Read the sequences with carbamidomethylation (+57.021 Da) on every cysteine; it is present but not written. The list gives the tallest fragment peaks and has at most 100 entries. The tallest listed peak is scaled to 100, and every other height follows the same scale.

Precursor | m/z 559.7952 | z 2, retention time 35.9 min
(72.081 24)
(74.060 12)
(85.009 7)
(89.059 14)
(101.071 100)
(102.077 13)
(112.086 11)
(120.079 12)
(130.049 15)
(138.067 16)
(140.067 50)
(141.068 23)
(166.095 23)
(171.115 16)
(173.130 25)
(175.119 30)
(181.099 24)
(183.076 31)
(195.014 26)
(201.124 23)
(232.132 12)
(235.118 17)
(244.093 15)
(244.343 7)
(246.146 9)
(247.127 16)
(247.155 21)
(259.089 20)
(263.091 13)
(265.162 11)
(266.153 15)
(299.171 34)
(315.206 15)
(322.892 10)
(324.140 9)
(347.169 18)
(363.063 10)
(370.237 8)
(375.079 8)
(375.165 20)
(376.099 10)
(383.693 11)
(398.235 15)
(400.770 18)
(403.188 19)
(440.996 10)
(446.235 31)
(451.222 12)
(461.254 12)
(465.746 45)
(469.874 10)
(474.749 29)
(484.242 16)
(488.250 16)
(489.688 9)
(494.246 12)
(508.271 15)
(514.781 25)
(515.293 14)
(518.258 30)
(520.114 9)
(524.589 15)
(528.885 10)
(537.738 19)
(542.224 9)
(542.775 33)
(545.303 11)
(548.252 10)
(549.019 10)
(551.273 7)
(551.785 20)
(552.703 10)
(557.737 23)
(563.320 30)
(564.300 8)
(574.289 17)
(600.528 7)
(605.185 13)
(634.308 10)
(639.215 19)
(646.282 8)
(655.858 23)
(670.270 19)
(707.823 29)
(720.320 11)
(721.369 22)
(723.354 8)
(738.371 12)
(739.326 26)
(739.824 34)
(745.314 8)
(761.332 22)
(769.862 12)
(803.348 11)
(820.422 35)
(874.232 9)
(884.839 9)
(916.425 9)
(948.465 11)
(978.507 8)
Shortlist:
#1 VAQVFQAEAR (confidence 0.90)
Modified residues: none
Calculated mass: 1117.5880 Da
Error: -10.9 ppm
Intensity explained: 25%
Bond coverage: 6 of 9
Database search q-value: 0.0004
Residues the ladder does not order: V1-A2, A7-A9
Matched peaks: [(72.081, "immonium V"), (101.071, "immonium Q"), (112.086, "immonium R-NH3"), (120.079, "immonium F"), (171.115, "b2"), (175.119, "y1"), (299.171, "b3"), (398.235, "b4"), (446.235, "y4"), (465.746, "y8-H2O++"), (474.749, "y8++"), (545.303, "b5"), (574.289, "y5"), (721.369, "y6"), (820.422, "y7")]

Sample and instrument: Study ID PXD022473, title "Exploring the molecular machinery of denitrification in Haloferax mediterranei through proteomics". The sample analysed here came from Haloferax mediterranei ATCC 33500. Recorded for this sample: strain: R-4 (ATCC 33500); material: membrane fraction (detergent micelles); genotype: wild type; treatment: anaerobic with 50 mM nitrate (denitrifying); time: 6 days anaerobic incubation; medium: 20% salt water with 0.5% yeast extract; extract: Triton X-100 solubilised membrane proteins; method: reversed-phase peptide LC, positive ESI QTOF, Auto MS/MS. Enzyme used for proteolysis: trypsin. Fragmentation was carried out by CID.